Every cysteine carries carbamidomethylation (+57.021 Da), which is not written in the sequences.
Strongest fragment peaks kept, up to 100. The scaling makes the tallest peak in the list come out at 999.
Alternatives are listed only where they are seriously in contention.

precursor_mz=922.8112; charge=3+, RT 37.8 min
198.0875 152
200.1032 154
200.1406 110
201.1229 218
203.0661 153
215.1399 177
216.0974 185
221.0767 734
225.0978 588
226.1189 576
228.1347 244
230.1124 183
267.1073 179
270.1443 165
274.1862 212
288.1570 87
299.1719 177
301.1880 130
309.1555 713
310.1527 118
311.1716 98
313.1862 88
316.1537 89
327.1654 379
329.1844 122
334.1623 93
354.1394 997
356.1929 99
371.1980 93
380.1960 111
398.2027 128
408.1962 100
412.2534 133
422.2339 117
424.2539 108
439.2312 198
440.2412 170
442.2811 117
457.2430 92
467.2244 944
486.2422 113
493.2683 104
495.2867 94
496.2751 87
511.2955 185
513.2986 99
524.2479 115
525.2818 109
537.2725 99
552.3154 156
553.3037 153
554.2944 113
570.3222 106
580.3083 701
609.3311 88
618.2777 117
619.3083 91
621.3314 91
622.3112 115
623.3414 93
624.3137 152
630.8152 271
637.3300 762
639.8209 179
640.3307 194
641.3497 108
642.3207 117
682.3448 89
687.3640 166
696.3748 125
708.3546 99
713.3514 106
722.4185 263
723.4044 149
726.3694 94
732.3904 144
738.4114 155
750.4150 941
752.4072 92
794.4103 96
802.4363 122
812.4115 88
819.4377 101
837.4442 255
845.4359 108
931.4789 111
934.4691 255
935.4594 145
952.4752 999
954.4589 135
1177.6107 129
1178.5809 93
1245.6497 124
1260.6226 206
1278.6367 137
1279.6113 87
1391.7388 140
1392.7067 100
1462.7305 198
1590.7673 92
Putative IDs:
#1 SHEILGISDPQTLAQVLTAGVQSSLSD 99%
Mods: none
Chemical formula: C118H196N32O44
Bonds covered: 12 of 26
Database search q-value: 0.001
Protein: Retinol-binding protein 3 (Rbp3, P49194)
Protein positions: 58-84
Protein's organism: Mus musculus
Observed mass: 2765.412 Da
Peptide ends: one end was not made by the enzyme
Stretches of unproven order: S1-H2, P10-T12, L13-V16, L17-S24, S26-D27
Peak annotations:
- y2, 221.0767
- y3, 334.1623
- b2, 225.0978
- b3, 354.1394
- b4, 467.2244
- b5, 580.3083
- b6, 637.3300
- b7, 750.4150
- b8, 837.4442
- b9, 952.4752
- b12, 1278.6367
- b12^2+, 639.8209
- b16^2+, 845.4359
- y2-18, 203.0661
- y3-18, 316.1537
- y6-18, 618.2777
- b8-18, 819.4377
- b9-18, 934.4691
- b12-18, 1260.6226
- b12-18^2+, 630.8152
- b13-18^2+, 687.3640
- a4, 439.2312
- a5, 552.3154
- a6, 609.3311
- a7, 722.4185
- int. QS-18, 198.0875
- int. AQ, 200.1032
- int. QV-28, 200.1406
- int. IS, 201.1229
- int. TL, 215.1399
- int. QS, 216.0974
- int. PQ, 226.1189
- int. QV, 228.1347
- int. QT, 230.1124
- int. HE, 267.1073
- int. SSL-18, 270.1443
- int. SSL, 288.1570
- int. AQV, 299.1719
- int. PQT-18, 309.1555
- int. LAQ, 313.1862
- int. PQT, 327.1654
- int. TAGV, 329.1844
- int. AGVQ, 356.1929
- int. LAQV, 412.2534

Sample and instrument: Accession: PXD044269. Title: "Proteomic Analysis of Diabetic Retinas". Sample source (organism): Mus musculus. Recorded for this sample: strain: C57BL/6J; material: retina; extract: global proteome (no glycan enrichment). Protein digestion was performed with trypsin. Acquired on LTQ Orbitrap Velos with HCD.